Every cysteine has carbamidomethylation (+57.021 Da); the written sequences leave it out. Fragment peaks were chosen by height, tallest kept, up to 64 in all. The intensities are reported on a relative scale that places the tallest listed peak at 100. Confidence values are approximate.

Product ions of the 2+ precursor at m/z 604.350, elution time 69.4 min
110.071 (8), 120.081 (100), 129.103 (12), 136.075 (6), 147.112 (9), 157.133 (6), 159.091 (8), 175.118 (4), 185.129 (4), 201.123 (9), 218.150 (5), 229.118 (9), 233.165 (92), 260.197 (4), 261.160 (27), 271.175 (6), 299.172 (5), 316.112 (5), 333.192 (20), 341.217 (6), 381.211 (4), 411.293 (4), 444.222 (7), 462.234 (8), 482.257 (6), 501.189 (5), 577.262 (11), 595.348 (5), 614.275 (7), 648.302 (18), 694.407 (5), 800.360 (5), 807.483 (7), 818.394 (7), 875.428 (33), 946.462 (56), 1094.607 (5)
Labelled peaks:
y1	147.112
y2	218.150
y3	381.211
y4	482.257
y5	595.348
y6	694.407
y7	807.483
y10	1094.607
b2	229.118
y1-H2O	129.103
a2	201.123
immonium Y	136.075
Sequence: IDTALVITYAK - 45%; IDTALVLTYAK - 45%

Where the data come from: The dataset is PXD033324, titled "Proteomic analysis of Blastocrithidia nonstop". Sample conditions: organism: Blastocrithidia nonstop; strain: p57; material: cells; extract: tryptic peptides (FASP). The peptides come from proteins digested with trypsin. Data were collected with HCD fragmentation on LTQ Orbitrap Elite.